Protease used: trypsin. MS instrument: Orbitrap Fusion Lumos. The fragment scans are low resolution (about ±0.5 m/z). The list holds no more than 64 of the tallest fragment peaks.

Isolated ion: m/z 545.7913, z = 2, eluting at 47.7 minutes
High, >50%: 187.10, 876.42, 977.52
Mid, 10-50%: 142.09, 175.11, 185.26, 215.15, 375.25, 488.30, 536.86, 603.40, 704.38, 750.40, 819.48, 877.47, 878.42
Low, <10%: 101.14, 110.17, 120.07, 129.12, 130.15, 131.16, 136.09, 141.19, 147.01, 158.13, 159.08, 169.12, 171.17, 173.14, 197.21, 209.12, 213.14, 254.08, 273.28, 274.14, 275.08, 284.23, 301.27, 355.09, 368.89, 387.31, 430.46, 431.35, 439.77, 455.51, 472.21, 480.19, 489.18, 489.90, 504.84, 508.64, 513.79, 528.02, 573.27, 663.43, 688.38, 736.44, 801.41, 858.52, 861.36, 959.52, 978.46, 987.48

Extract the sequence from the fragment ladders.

Precursor neutral mass is 1089.568 Da (m/z 545.7913, charge state 2+).

In the y series, reading runs from the C-terminus and begins at water plus a proton (19.018):
y1 175.11: +156.09 = R
y2 274.14: +99.03 = V
y3 375.25: +101.11 = T
y4 488.30: +113.05 = L/I
y5 603.40: +115.10 = D
y6 704.38: +100.98 = T
y7 819.48: +115.10 = D
y8 876.42: +56.94 = G
y9 977.52: +101.10 = T
From the end of the y ladder to the whole peptide (MH+): 113.06 = L/I

b fragments, read from the N-terminus, starting with one proton (1.007):
b2 215.15: +214.14 = maybe D + V, or L/I + T; order not shown
b4 387.31: +172.16 = maybe A + T, or D + G; order not shown

Matched peptide: ITGDTDLTVR. Calculated mass: 1089.567 Da. Note that the steps do not separate L from I.

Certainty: very strong
Annotation: 876.42 (y8), 977.52 (y9), 187.10 (a2), 215.15 (b2), 704.38 (y6), 488.30 (y4), 877.47 (y8 isotope), 536.86 (p-18^2), 603.40 (y5), 819.48 (y7), 375.25 (y3), 175.11 (y1), 274.14 (y2), 489.18 (y4 isotope), 959.52 (y9-18), 978.46 (y9 isotope), 197.21 (b2-18), 688.38 (a7), 387.31 (b4), 801.41 (y7-18), 858.52 (y8-18), 254.08 (b3-18), 158.13 (y1-17)